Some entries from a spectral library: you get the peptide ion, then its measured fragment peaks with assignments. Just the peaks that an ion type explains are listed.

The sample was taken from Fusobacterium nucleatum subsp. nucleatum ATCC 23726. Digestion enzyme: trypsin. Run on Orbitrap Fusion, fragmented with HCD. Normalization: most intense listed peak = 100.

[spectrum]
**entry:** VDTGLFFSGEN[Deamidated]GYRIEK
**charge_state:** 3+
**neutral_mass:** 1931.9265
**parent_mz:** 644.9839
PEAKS
171.115|19 int(GL)
187.110|36 a2
215.106|50 b2
217.087|12 int(DT)
233.168|11 int(LF-CO)
256.097|32 int(DTG-H2O)
261.162|14 int(LF)
267.154|40 int(FF-CO)
272.165|29 int(TGL)
274.109|27 int(DTG)
295.149|16 int(FF)
318.185|13 int(GLF)
355.166|9 b4-H2O
374.215|9 y6-H2O 2+
383.220|11 y6 2+
387.195|18 int(DTGL)
440.737|10 y7 2+
533.772|11 y9 2+
534.271|14 y9 2+ 13C
577.290|28 y10 2+
650.823|26 y11 2+
708.410|9 y5
724.361|27 y12 2+
765.438|83 y6
809.410|10 y14 2+
862.460|11 y7-H2O
863.439|13 y7-NH3
880.467|74 y7
1009.512|18 y8
1066.536|54 y9
1135.561|13 y10-H2O
1153.568|100 y10
1300.636|51 y11
1447.714|21 y12
Est. probability: 99%

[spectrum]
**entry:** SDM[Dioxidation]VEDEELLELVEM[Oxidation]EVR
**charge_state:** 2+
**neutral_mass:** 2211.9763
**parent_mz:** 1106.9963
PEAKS
175.118|15 y1
203.065|11 b2
235.111|13 int(M[Dioxidation]V-CO)
263.105|8 int(M[Dioxidation]V)
274.187|17 y2
279.065|9 int(DM[Dioxidation])
348.087|4 b3-H2O
366.097|100 b3
374.121|9 int(EDE)
378.133|4 int(DM[Dioxidation]V)
392.148|5 int(M[Dioxidation]VE)
403.229|6 y3
437.172|10 a4
447.153|4 b4-H2O
465.167|16 b4
486.268|9 y4-CH4SO
503.165|6 int(EDEE)
507.177|7 int(DM[Dioxidation]VE)
550.266|11 y4
576.199|6 b5-H2O
594.209|12 b5
615.311|24 y5-CH4SO
679.310|27 y5
691.230|5 b6-H2O
709.241|6 b6
714.382|23 y6-CH4SO
778.377|23 y6
820.267|6 b7-H2O
827.466|28 y7-CH4SO
838.277|6 b7
891.462|24 y7
949.317|7 b8-H2O
956.506|38 y8-CH4SO
967.326|8 b8
1002.485|4 y8-H2O
1020.506|34 y8
1062.407|4 b9-H2O
1069.592|38 y9-CH4SO
1080.405|6 b9
1133.590|32 y9
1182.678|26 y10-CH4SO
1246.675|18 y10
1311.719|18 y11-CH4SO
1375.715|12 y11
1440.761|11 y12-CH4SO
1504.769|6 y12
1555.785|16 y13-CH4SO
1619.774|10 y13
1684.832|13 y14-CH4SO
1748.827|6 y14
Est. probability: 90%